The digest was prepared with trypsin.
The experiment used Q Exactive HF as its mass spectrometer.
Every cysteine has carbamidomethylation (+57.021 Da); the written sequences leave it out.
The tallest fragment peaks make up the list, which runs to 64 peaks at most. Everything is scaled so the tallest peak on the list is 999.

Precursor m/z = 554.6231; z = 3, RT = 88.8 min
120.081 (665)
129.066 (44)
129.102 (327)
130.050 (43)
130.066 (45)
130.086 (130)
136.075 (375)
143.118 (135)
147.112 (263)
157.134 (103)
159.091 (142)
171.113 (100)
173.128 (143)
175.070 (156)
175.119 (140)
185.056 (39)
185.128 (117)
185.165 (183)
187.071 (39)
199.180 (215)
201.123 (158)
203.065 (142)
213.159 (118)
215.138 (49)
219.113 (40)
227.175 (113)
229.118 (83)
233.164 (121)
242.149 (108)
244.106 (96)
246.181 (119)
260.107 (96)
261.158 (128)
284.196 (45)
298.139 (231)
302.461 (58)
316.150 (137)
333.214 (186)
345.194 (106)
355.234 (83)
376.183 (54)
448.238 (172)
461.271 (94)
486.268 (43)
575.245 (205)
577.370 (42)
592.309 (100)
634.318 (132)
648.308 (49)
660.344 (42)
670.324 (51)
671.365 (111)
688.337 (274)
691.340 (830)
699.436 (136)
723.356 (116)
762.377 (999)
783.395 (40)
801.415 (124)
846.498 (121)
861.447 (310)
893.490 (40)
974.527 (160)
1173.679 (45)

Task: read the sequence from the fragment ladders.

Precursor at m/z 554.6231 and 3+, hence neutral mass 1660.847 Da.

We read the y series from the C-terminus, starting from water plus a proton (19.018):
y1 147.112: +128.094 = K
y2 246.181: +99.069 = V
y3 333.214: +87.033 = S
y4 448.238: +115.024 = D
y5 634.318: +186.080 = W
y6 691.340: +57.022 = G
y7 762.377: +71.037 = A
y8 861.447: +99.070 = V
y9 974.527: +113.080 = L/I
Step from the final y ion to the whole peptide (MH+): 687.33 = an open gap

b ladder as read from the N-terminus, with a proton (1.007) as the base:
b2 203.065: +202.058 = tentatively A + M, or D + S, order unknown
b3 316.150: +113.085 = L/I
b ion 575.245: +259.095 = tentatively C(+57.02) + V, or M + Q, order unknown
b ion 688.337: +113.092 = L/I
b ion 801.415: +113.078 = L/I

Combined: [202.058]L[259.095]LLVAGWDSVK. These steps give only the mass of each gap. Any L could be I.

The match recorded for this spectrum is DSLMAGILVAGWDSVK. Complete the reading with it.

- DS: calculated 202.059, observed 202.058
- MAG: calculated 259.099, observed 259.095
Peptide mass: 1660.849 Da (calculated).

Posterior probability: 99%
Ions assigned: {"internal-AG": 129.066, "y1-H2O": 129.102, "y1-NH3": 130.086, "internal-GI-CO": 143.118, "y1": 147.112, "W immonium": 159.091, "internal-GI": 171.113, "internal-SL-CO": 173.128, "a2": 175.070, "b2-H2O": 185.056, "internal-LV-CO": 185.165, "internal-IL-CO": 199.180, "internal-SL": 201.123, "b2": 203.065, "internal-LV": 213.159, "internal-IL": 227.175, "internal-AGI": 242.149, "internal-GW": 244.106, "y2": 246.181, "internal-MAG": 260.107, "internal-GIL": 284.196, "b3-H2O": 298.139, "b3": 316.150, "y3": 333.214, "internal-AGIL": 355.234, "y4": 448.238, "b6": 575.245, "y5": 634.318, "b7-H2O": 670.324, "b7": 688.337, "y6": 691.340, "y7": 762.377, "b8": 801.415, "y8": 861.447, "y9": 974.527}